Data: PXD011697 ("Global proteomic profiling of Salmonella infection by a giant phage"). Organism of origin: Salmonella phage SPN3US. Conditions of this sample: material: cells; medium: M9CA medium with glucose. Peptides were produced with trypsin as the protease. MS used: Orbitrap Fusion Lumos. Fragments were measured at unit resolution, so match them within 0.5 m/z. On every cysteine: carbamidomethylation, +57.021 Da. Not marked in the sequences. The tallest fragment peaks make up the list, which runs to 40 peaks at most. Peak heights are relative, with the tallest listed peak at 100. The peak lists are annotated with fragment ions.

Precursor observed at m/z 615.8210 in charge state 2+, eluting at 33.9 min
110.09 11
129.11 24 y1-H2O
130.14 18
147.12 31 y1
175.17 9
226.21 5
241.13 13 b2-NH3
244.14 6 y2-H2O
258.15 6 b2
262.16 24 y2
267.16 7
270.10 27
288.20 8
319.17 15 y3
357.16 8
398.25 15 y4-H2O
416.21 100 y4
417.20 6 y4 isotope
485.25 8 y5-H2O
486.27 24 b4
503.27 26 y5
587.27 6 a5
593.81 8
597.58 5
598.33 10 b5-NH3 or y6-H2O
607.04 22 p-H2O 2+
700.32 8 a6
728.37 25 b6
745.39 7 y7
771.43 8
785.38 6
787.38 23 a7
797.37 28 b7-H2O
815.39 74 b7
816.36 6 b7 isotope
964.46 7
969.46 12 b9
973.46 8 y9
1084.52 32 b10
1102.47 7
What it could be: {"TRLDEISPGDK": "very high"}
Modified residues: none; Elemental formula: C51H87N15O20; Bond coverage: 7 of 10; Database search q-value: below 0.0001; Observed mass: 1229.627 Da; Stretches of unproven order: T1-R2, L3-D4, E5-I6